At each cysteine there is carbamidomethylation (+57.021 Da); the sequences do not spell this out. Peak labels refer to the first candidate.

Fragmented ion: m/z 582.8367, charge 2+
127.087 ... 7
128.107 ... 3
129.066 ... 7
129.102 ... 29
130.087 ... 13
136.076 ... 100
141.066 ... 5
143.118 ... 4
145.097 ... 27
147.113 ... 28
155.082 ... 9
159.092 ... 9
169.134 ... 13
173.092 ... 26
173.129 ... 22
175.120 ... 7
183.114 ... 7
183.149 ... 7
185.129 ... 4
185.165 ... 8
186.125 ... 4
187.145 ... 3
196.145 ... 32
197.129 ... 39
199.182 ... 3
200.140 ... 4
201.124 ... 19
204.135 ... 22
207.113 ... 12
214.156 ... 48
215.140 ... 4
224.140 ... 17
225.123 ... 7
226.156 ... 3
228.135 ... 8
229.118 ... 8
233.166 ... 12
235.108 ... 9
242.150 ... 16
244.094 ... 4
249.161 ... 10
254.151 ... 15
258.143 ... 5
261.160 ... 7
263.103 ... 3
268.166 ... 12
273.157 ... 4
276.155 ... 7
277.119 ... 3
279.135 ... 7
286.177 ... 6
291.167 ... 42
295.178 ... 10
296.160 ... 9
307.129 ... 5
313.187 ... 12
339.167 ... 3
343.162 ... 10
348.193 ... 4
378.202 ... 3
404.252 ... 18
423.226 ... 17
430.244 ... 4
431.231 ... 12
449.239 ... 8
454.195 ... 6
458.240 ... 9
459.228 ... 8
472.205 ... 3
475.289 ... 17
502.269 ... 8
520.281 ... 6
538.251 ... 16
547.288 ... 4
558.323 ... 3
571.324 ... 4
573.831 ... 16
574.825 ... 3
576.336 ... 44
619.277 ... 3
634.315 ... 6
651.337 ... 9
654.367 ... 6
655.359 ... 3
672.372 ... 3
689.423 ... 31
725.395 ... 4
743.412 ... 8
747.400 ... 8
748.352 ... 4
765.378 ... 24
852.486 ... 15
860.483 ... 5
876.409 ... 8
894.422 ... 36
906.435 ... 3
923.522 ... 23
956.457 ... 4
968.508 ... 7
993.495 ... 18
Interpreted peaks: y1 at 147.113 | y2 at 204.135 | y3 at 291.167 | y4 at 404.252 | y5 at 475.289 | y6 at 576.336 | y7 at 689.423 | y8 at 852.486 | y9 at 923.522 | b2 at 242.150 | b3 at 313.187 | y1-H2O at 129.102 | y1-NH3 at 130.087 | y2-H2O at 186.125 | y3-H2O at 273.157 | y6-H2O at 558.323 | b2-H2O at 224.140 | b2-NH3 at 225.123 | b3-H2O at 295.178 | b3-NH3 at 296.160 | b4-H2O at 458.240 | b4-NH3 at 459.228 | b5-H2O at 571.324 | b6-H2O at 672.372 | b7-H2O at 743.412 | a2 at 214.156 | precursor-H2O^2 at 573.831 | internal TA-CO at 145.097 | internal TA-H2O at 155.082 | internal TA at 173.092 | internal LS-CO at 173.129 | internal LS-H2O at 183.114 | internal LA at 185.129 | internal IT-CO at 187.145 | internal IT-H2O at 197.129 | internal LS at 201.124 | internal AY-CO at 207.113 | internal IT at 215.140 | internal AY at 235.108 | internal ITA-H2O at 268.166 | internal ITA at 286.177 | internal LAY at 348.193 | internal YIT at 378.202 | internal AYIT at 449.239 | imm. Y at 136.076
Call: QLAYITALSGK
Reliability: high, 99%
Modifications: none | Matched intensity: 63% | Neutral mass: 1163.659 Da | Residues whose order the peaks leave open: Q1-L2

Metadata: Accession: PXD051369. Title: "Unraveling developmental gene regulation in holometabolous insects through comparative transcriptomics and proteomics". Sample from Bombyx mori. Recorded for this sample: material: whole animal; time: pupa, day 3 post-pupation; stage: pupa. Cleavage enzyme: trypsin. Instrument and fragmentation method: Orbitrap Exploris 480, HCD.